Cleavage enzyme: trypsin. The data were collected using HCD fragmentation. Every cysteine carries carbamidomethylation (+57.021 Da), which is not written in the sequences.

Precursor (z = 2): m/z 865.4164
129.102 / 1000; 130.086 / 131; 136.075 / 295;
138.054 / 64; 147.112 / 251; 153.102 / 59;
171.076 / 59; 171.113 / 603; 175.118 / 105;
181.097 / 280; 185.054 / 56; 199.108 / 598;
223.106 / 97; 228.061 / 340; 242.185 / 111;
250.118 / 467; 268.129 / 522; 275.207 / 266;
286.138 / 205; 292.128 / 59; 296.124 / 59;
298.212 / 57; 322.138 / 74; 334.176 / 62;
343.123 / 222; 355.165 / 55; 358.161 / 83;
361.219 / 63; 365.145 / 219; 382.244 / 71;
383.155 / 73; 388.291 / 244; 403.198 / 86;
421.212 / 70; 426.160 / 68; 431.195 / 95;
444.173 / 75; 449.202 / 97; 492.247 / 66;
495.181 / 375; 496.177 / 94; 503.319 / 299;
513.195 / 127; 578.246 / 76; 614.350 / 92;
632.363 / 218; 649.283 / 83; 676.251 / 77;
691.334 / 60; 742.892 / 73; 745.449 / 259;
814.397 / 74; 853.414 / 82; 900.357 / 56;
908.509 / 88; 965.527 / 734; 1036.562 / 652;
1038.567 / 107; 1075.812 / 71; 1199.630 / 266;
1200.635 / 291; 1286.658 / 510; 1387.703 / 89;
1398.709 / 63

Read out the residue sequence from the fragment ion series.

The neutral mass calculated from the precursor m/z 865.4164 and charge 2+ is 1728.818 Da.

y ladder from the C-terminus, baseline water + proton = 19.018:
y1 147.112: +128.094 = K
y2 275.207: +128.095 = K
y3 388.291: +113.084 = L/I
y4 503.319: +115.028 = D
y5 632.363: +129.044 = E
y6 745.449: +113.086 = L/I
y7 908.509: +163.060 = Y
y8 965.527: +57.018 = G
y9 1036.562: +71.035 = A
y10 1199.630: +163.068 = Y
y11 1286.658: +87.028 = S
y12 1387.703: +101.045 = T
What is left from the last y ion to MH+: 342.12 = residues not identified by this step

b series, N-terminal end first, starting from the mass of a proton (1.007):
b? 343.123: +342.116 = residues not identified by this step
b? 444.173: +101.050 = T

Together the steps give <342.116>TSYAGYLEDLKK, with each open stretch written as its mass. Mass does not tell L from I, so L stands for either.

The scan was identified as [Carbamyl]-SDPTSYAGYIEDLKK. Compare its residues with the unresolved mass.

342.116 = [Carbamyl]-SDP (calculated 342.118)
Calculated mass 1728.821 Da; observed 1728.818 Da.

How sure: 0.99
Fragment assignments: 129.102 y1-H2O, 130.086 y1-NH3, 136.075 imm. Y, 147.112 y1, 171.113 internal-PT-CO, 181.097 internal-PT-H2O, 199.108 internal-PT, 228.061 b2-H2O, 242.185 internal-LK, 268.129 internal-PTS-H2O, 275.207 y2, 286.138 internal-PTS, 292.128 internal-YAG, 322.138 internal-SYA, 334.176 internal-GYI, 343.123 b3, 358.161 internal-IED, 388.291 y3, 426.160 b4-H2O, 444.173 b4, 449.202 internal-PTSY, 503.319 y4, 513.195 b5-H2O, 614.350 y5-H2O, 632.363 y5, 676.251 b6-H2O, 742.892 y13²⁺, 745.449 y6, 908.509 y7, 965.527 y8, 1036.562 y9, 1199.630 y10, 1200.635 y10 13C, 1286.658 y11, 1387.703 y12